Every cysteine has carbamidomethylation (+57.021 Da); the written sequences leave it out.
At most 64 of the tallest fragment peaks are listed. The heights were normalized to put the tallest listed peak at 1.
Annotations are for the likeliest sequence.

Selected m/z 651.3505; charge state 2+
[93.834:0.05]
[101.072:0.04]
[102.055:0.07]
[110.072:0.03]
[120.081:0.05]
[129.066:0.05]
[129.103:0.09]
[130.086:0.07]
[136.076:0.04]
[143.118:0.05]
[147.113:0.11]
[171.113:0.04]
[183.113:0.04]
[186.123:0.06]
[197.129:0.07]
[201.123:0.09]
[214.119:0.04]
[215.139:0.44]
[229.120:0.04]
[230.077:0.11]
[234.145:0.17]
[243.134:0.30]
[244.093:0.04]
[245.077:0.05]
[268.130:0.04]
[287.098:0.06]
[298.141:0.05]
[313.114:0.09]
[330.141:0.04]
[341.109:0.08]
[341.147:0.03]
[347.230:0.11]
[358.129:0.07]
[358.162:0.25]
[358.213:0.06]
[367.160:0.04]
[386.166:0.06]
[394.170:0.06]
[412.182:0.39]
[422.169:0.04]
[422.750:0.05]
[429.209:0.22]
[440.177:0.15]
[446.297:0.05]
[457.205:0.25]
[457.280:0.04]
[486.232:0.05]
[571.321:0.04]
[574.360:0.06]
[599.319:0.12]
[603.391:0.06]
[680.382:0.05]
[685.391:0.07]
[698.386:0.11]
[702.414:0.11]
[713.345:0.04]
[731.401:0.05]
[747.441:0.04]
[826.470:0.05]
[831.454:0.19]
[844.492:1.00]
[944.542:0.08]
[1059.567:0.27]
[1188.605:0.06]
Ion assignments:
147.113 → y1 +K
234.145 → y2 +S
347.230 → y3 +L
446.297 → y4 +V
574.360 → y5 +Q
702.414 → y6 +Q
831.454 → y7 +E
944.542 → y8 +L
1059.567 → y9 +D
1188.605 → y10 +E
243.134 → b2 +LE
358.162 → b3 +D
129.103 → y1-18
130.086 → y1-17
685.391 → y6-17
215.139 → a2
386.166 → EQQ internal
101.072 → immonium Q
102.055 → immonium E
Proposed peptide: LEDLEQQVLSK (0.99)
Mods: none | Formula: C56H96N14O21 | Mass error: -0.8 ppm | Explained intensity: 38% | Bonds covered: 10 of 10 | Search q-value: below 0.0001

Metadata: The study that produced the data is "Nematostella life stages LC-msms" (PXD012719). Source species: Nematostella vectensis. Proteolysis was carried out with trypsin. Acquisition: HCD on Q Exactive.